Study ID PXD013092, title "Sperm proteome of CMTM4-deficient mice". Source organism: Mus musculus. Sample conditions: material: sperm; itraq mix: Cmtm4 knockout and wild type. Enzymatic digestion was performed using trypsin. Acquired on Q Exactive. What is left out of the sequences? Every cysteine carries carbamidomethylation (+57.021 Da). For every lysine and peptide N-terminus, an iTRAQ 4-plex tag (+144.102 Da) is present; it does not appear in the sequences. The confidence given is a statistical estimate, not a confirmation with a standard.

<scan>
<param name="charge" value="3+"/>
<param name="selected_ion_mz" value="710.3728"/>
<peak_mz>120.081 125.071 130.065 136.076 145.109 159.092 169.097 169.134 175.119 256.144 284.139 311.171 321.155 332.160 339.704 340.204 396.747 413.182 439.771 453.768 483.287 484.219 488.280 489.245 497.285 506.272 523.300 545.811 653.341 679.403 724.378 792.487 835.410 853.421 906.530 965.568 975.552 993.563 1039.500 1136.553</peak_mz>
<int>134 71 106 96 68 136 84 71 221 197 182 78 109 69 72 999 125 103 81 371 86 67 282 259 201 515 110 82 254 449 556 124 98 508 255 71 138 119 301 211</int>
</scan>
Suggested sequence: KFDLNSPWEAFPAYR, high, 99%
Elemental formula: C96[13C]6H145N23[15N]2O25 | Calculated monoisotopic mass: 2128.0985 Da | Precursor error: -0.9 ppm | Explained intensity: 92% | Bonds covered: 10 of 14 | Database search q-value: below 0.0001 | Protein match: NADH dehydrogenase [ubiquinone] iron-sulfur protein 3, mitochondrial (Ndufs3, Q9DCT2) | Position in protein: 231-245 | Taxon: Mus musculus | Precursor neutral mass: 2128.097 Da | Residues whose order the peaks leave open: K1-D3, P12-Y14
Fragment ions: {"y(1)": 175.119, "y(4)": 506.272, "y(5)": 653.341, "y(6)": 724.378, "y(7)": 853.421, "y(8)": 1039.500, "y(9)": 1136.553, "b(3)": 679.403, "b(3)++": 340.204, "b(4)": 792.487, "b(4)++": 396.747, "b(5)": 906.530, "b(5)++": 453.768, "b(6)": 993.563, "b(6)++": 497.285, "b(7)++": 545.811, "y(2)-NH3": 321.155, "y(4)-NH3": 489.245, "y(7)-H2O": 835.410, "b(6)-H2O": 975.552, "b(6)-H2O++": 488.280, "a(6)": 965.568, "int. PA": 169.097, "int. PW-CO": 256.144, "int. PW": 284.139, "int. PAY": 332.160, "int. PWE": 413.182, "int. PWEA": 484.219, "F immonium": 120.081, "Y immonium": 136.076, "W immonium": 159.092, "cleaved tag": 145.109}